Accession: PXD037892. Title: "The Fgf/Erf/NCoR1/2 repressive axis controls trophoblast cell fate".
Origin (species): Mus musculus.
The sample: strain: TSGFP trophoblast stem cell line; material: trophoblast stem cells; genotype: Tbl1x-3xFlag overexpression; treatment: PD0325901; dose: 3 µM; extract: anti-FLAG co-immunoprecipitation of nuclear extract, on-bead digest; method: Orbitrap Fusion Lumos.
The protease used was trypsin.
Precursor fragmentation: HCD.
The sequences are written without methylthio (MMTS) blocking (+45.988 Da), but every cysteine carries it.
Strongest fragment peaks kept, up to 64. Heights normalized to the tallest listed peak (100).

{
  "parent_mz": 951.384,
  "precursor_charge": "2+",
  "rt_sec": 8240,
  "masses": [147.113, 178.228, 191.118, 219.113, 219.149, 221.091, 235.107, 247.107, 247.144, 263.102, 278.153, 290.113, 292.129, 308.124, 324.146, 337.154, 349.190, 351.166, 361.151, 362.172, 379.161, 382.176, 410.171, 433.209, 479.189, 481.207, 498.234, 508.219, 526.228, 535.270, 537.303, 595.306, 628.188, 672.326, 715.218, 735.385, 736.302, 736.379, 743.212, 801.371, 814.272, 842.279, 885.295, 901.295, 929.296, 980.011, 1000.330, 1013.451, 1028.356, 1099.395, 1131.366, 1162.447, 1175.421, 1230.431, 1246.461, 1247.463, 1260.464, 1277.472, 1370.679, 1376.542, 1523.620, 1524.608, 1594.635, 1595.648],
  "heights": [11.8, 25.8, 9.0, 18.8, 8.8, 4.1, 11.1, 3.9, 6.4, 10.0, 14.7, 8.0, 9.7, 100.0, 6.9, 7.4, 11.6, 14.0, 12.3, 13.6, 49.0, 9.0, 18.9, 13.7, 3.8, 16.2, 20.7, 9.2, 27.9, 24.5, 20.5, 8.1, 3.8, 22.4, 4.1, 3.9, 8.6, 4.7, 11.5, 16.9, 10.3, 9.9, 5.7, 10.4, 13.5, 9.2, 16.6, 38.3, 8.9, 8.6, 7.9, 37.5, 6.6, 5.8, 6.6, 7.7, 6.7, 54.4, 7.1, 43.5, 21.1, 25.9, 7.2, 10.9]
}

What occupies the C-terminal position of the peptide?
K, lysine.

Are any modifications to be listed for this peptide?
Negative.

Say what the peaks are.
[(147.11, "y(1)"), (278.15, "y(2)"), (349.19, "y(3)"), (535.27, "y(4)"), (672.33, "y(5)"), (801.37, "y(6)"), (1013.45, "y(8)"), (1162.45, "y(9)"), (1277.47, "y(10)"), (1376.54, "y(11)"), (1523.62, "y(12)"), (1594.64, "y(13)"), (308.12, "b(3)"), (379.16, "b(4)"), (526.23, "b(5)"), (290.11, "b(3)-H2O"), (361.15, "b(4)-H2O"), (508.22, "b(5)-H2O"), (351.17, "a(4)"), (498.23, "a(5)"), (191.12, "internal AF-CO"), (219.11, "internal AF"), (219.15, "internal FV-CO"), (221.09, "internal GY"), (235.11, "internal YA"), (247.14, "internal FV"), (292.13, "internal GYA"), (324.15, "internal HW"), (362.17, "internal FVD"), (382.18, "internal YAF"), (433.21, "internal AFVD"), (479.19, "internal PDEH"), (736.30, "internal PDEHWA"), (1595.65, "y(13) isotope")]

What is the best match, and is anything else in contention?
SGYAFVDCPDEHWAMK (99%)

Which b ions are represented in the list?
b3, b4 and b5.

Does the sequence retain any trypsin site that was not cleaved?
There are none.

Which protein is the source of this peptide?
Insulin-like growth factor 2 mRNA-binding protein 1 (Igf2bp1, O88477), residues 37 to 52.